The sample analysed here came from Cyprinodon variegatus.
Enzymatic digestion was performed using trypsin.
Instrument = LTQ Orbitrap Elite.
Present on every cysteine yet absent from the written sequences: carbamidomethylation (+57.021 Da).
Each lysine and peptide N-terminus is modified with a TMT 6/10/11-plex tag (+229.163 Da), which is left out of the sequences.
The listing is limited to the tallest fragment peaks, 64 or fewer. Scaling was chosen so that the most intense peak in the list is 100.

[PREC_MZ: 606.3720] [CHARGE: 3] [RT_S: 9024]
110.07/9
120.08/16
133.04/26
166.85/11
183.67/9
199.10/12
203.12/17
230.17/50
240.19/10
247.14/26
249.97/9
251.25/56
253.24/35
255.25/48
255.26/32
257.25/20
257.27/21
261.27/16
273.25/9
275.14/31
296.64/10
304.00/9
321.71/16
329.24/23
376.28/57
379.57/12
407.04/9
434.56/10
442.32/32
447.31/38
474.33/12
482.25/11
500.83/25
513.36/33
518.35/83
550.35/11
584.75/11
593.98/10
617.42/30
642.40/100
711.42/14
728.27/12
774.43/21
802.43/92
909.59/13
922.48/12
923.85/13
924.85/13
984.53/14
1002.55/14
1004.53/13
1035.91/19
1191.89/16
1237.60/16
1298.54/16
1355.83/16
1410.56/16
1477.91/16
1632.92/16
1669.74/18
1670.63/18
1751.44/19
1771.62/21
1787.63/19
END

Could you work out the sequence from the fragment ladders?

Precursor record: m/z 606.3720 | charge 3+ | neutral mass 1816.094 Da.

y ladder as read from the C-terminus, with water plus a proton (19.018) as the base:
y1 376.28: +357.26 = K(+229.16)
y2 447.31: +71.03 = A
y3 518.35: +71.04 = A
y4 617.42: +99.07 = V
Final y -> MH+: 1199.68 = unidentified residues

The b-ion series, read from the N-terminus, with a start of 1.007 (one proton):
b1 329.24: +328.23 = V with the terminal +229.16
b2 442.32: +113.08 = L/I
b3 513.36: +71.04 = A
b4 642.40: +129.04 = E
b5 802.43: +160.03 = C(+57.02)
b7 1002.55: +200.12 = a gap, perhaps L/I + S, or T + V

Given the precursor mass, the b ion at 1002.55 and the y ion at 617.42 break bonds that are 198.14 apart: a gap consistent with V + V

From these steps alone: VLAEC<gap 200.12><gap 198.14>VAAK. Read L as L or I.

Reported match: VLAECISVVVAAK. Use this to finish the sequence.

Gap 200.12 -> IS (200.116)
Gap 198.14 -> VV (198.137)
Peptide mass: 1816.090 Da (calculated).

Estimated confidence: very high, 99%
What each peak is:
* 133.04 = C(cam) immonium
* 230.17 = tag ion
* 329.24 = b1
* 376.28 = y1
* 442.32 = b2
* 447.31 = y2
* 513.36 = b3
* 518.35 = y3
* 617.42 = y4
* 642.40 = b4
* 774.43 = a5
* 802.43 = b5
* 984.53 = b7-H2O
* 1002.55 = b7